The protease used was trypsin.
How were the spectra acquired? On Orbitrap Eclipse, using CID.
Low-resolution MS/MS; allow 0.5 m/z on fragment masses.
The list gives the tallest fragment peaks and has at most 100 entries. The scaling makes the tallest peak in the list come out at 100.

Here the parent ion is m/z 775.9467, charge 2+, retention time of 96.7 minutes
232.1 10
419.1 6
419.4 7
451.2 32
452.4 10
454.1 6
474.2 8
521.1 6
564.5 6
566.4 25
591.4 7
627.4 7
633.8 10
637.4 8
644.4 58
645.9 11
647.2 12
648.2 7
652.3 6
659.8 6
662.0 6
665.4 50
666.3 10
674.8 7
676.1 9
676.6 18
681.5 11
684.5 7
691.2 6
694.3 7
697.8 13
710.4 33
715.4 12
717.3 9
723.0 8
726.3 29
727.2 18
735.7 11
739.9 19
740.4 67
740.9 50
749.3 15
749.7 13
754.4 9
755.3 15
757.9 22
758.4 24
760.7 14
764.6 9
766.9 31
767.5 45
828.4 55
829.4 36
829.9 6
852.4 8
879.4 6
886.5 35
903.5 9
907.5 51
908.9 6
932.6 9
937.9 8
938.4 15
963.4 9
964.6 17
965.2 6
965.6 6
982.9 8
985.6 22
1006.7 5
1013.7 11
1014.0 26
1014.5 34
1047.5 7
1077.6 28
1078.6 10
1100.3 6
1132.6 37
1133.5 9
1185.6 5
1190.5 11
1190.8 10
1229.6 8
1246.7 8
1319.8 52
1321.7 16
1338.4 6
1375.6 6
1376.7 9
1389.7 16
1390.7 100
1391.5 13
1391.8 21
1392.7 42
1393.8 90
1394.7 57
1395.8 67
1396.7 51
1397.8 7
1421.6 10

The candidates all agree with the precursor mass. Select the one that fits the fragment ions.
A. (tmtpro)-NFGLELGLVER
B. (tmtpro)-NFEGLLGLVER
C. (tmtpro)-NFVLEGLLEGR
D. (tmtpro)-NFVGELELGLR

Select C ((tmtpro)-NFVLEGLLEGR). Matched b and y ions: 5 for A, 5 for B, 15 for C and 9 for D.

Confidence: near certain, 99%
Peak assignments: y6 644.4; b9 1319.8; b5 907.5; b3 665.4; y10 1132.6; y8 886.5; precursor-H2O++ 766.9; b7 1077.6; b2 566.4; y9 985.6; b6 964.6; b8 1190.8; b7 13C 1078.6; b3 13C 666.3; y2 232.1; y10 13C 1133.5; b10 1376.7; y4 474.2; a3 637.4; b1 419.4; y6-NH3 627.4